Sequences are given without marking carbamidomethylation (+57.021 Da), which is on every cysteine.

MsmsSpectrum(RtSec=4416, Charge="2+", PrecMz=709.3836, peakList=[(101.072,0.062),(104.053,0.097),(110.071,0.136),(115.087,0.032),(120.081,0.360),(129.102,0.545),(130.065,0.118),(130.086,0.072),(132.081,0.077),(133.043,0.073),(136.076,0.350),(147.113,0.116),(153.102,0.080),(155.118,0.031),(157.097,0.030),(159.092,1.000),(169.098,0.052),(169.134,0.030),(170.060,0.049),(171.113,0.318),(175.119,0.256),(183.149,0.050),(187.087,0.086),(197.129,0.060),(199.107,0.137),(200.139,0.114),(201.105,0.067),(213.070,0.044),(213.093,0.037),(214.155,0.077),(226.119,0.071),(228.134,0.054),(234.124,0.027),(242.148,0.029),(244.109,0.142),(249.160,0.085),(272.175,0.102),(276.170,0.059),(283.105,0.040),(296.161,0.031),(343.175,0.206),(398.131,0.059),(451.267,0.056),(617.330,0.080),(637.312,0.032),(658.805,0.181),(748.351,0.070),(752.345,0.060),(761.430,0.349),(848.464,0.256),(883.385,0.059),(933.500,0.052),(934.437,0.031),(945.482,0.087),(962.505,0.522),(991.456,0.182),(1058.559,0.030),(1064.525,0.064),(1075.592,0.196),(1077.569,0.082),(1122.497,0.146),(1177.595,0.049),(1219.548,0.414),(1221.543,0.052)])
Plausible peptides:
- VGWLNSPNVYIR (confidence 99%)
Modified residues: none
Chemical formula: C66H100N18O17
Mass error: +0.9 ppm
Explained intensity: 49%
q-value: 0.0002
Protein match: Class II aldolase/adducin N-terminal domain-containing protein (DPMN_165753, A0A9D4ITJ5)
Position in protein: 280-291
Taxon: Dreissena polymorpha
Neutral mass: 1416.753 Da
Order not fixed by the main ion series: V1-G2, P7-V9, Y10-I11
Peak identities: 159.092 -> imm. W, 129.102 -> a2, 962.505 -> y8, 136.076 -> imm. Y, 761.430 -> y6, 175.119 -> y1, 848.464 -> y7, 343.175 -> b3, 1075.592 -> y9, 244.109 -> GW internal, 200.139 -> LN-CO internal, 945.482 -> y8-NH3, 451.267 -> y3, 228.134 -> LN internal, 1058.559 -> y9-NH3, 157.097 -> b2

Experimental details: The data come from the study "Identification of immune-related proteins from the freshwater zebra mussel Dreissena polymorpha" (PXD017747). Source organism: Dreissena polymorpha. The digest was prepared with trypsin. MS instrument: Q Exactive HF.